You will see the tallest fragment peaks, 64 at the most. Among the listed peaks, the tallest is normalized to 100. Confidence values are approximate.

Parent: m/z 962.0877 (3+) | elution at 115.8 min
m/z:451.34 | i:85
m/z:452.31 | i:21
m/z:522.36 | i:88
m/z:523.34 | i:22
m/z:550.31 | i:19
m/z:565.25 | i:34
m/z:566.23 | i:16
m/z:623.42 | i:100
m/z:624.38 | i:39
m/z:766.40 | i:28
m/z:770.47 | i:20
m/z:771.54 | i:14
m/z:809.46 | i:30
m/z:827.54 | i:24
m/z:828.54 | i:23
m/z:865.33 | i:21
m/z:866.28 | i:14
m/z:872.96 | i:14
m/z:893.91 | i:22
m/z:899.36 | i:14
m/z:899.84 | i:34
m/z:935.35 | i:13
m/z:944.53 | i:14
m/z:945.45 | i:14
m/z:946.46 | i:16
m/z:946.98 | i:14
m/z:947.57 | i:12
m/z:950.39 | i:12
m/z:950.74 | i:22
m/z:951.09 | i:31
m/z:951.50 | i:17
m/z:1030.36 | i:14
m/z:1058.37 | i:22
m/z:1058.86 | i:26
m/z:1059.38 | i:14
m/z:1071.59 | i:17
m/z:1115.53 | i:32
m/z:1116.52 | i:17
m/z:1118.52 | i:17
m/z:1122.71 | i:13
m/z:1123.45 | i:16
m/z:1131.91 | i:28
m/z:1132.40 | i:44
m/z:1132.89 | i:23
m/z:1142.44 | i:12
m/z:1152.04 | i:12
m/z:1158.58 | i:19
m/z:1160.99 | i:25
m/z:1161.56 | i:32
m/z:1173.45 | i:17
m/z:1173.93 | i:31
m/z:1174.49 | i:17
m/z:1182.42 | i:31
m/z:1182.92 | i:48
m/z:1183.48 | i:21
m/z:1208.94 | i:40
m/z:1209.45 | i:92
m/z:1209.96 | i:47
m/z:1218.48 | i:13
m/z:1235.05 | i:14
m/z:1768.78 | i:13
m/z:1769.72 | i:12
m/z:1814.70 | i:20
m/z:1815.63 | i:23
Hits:
1) (ac)-M(ox)NNFGNEEFDC(cam)HFLDEGFTAK(tmtpro) 0.90
Modifications: acetylation on the N-terminus, oxidation on M1, carbamidomethylation on C11 and a TMTpro tag on K21
Precursor error: -1.0 ppm
Backbone bonds with an ion: 9 of 20
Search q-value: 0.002
Fragment annotation:
ion	m/z
y1	451.34
y1 M+1	452.31
y2	522.36
y2 M+1	523.34
b4	565.25
b4 M+1	566.23
y3	623.42
y3 M+1	624.38
y4	770.47
y5-H2O	809.46
y5	827.54
b7	865.33
b7 M+1	866.28
b17++	1058.37
y7	1071.59
b9-H2O	1123.45
y16++	1132.40
y17++	1160.99
b19-NH3++ or b19-H2O++	1173.45
b19++	1182.42
b20-H2O++ or b20-NH3++	1208.94

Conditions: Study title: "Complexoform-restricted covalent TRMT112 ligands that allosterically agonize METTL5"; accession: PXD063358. Origin (species): Homo sapiens. Chemical proteomic (activity-based protein profiling) study of bicyclopyrrolidine acrylamide stereoprobes to find proteins they engage stereoselectively in human cancer cells, leading to a TRMT112 ligand that acts only in the METTL5 complex. These runs are fractions of one TMT multiplex from protein-directed ABPP in Ramos cells pretreated with non-alkyne competitors or DMSO and then with stereomatched alkyne probes. Conditions of this sample: strain: Ramos; material: cells; extract: streptavidin enrichment of probe-labelled proteins (protein-directed ABPP); method: TMT multiplex, MS3, Orbitrap; multiplexed conditions: DMSO or competitors FWG-1A, FWG-1B, FWG-2A, FWG-2B (50 µM, 3 h) followed by alkyne probes FWG-3A, FWG-3B, FWG-4A, FWG-4B (10 µM, 1 h); fraction: 05. enzyme=trypsin. Note that fragmentation was by CID. The fragment scans are low resolution (about ±0.5 m/z).